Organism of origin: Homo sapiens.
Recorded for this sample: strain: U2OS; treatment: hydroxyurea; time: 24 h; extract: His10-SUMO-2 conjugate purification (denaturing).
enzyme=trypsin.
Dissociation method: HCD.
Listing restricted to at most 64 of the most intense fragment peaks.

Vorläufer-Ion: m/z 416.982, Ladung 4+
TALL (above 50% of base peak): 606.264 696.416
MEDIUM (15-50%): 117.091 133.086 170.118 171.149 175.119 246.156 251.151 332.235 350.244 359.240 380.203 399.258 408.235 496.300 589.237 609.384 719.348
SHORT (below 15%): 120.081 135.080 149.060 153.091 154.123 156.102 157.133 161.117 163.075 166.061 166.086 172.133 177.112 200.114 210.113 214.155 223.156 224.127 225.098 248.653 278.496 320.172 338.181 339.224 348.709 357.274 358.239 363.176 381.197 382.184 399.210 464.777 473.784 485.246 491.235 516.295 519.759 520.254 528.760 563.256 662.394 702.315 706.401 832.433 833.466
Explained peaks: y1 (175.119) | y2 (246.156) | y3 (359.240) | y4 (496.300) | y4 2+ (248.653) | y5 (609.384) | y6 (696.416) | y6 2+ (348.709) | y7 (833.466) | y7 3+ (278.496) | y8 2+ (473.784) | b1 (200.114) | b2 (363.176) | b3 (491.235) | b4 (606.264) | b5 (719.348) | b6 (832.433) | b7 2+ (485.246) | b8 2+ (528.760) | y7-H2O 2+ (408.235) | y8-H2O 2+ (464.777) | b4-NH3 (589.237) | b5-NH3 (702.315) | b8-H2O 2+ (519.759) | b8-NH3 2+ (520.254) | int(IH-CO) (223.156) | int(HS) (225.098) | int(IH) (251.151) | int(IHS-H2O) (320.172) | int(IHS) (338.181)
Assignment: [Carbamyl]-RYQDIIHSIHLAR
Match confidence: 99%
Modifications: carbamylation on the N-terminus; Calculated mass: 1663.8907 Da; Protein match: Tyrosine-protein kinase BAZ1B (BAZ1B, Q9UIG0); Position in protein: 1024-1036; Measured neutral mass: 1663.899 Da; Order not fixed by the main ion series: none